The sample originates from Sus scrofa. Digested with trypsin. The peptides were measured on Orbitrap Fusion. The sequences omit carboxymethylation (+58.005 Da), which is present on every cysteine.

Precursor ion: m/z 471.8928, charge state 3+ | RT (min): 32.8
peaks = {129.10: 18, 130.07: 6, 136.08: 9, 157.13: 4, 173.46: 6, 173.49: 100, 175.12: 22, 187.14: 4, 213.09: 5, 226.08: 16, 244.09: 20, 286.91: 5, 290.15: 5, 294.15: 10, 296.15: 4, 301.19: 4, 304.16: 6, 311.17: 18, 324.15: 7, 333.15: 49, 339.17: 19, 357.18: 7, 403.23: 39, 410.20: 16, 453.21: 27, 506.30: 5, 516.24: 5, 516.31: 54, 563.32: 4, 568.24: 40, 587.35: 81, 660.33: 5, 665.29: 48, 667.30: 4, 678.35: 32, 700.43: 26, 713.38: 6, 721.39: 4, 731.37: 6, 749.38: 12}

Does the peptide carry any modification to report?
None.

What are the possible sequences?
KYTLGDAPDYDR 99%

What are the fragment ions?
136.08 is immonium Y | 175.12 is y1 | 244.09 is int GDA | 290.15 is y2 | 324.15 is y5-18^2 | 333.15 is y5^2 | 357.18 is int LGDA | 453.21 is y3 | 506.30 is b4 | 563.32 is b5 | 568.24 is y4 | 660.33 is b6-18 | 665.29 is y5 | 678.35 is b6 | 721.39 is a7 | 731.37 is b7-18 | 749.38 is b7

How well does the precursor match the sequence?
The theoretical value, m/z 471.8930, yields a relative error of -0.5 ppm.

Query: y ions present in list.
y1, y2, y3, y4 and y5.